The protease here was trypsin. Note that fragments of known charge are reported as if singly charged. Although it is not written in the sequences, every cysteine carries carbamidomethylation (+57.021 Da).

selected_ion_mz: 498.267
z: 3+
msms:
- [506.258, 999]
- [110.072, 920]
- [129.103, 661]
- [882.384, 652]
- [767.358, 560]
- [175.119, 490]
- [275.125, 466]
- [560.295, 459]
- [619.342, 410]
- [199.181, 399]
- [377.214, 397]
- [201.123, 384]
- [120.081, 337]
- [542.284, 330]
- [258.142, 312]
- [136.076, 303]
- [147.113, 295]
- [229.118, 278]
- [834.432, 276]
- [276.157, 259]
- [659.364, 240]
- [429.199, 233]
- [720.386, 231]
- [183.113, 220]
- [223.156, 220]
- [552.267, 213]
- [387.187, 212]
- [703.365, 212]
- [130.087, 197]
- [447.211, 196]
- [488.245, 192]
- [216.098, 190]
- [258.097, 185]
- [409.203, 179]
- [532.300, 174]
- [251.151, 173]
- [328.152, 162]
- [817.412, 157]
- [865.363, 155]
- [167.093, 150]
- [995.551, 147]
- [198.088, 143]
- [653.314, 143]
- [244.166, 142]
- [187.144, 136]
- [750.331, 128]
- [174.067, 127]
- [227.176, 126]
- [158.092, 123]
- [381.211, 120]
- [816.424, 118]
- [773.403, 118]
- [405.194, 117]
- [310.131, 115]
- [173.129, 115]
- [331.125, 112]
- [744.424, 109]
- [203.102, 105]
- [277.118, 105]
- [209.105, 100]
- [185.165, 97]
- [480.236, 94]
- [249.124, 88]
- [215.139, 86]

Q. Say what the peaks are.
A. y1 (175.12), y3 (377.21), y4 (506.26), y5 (619.34), y6 (720.39), y7 (834.43), b2 (275.13), b4 (447.21), b5 (560.30), b6 (659.36), b7 (773.40), y1-NH3 (158.09), y4-H2O (488.25), y6-NH3 (703.37), y7-H2O (816.42), y7-NH3 (817.41), y7-NH3²⁺ (409.20), b3-H2O (328.15), b4-H2O (429.20), b5-H2O (542.28), a5 (532.30), int(TL-CO) (187.14), int(NT-H2O) (198.09), int(TT) (203.10), int(HA) (209.11), int(TL) (215.14), int(NT) (216.10), imm(H) (110.07)

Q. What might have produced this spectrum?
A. HHATLVNTIETTR
Assignment confidence: high, 99%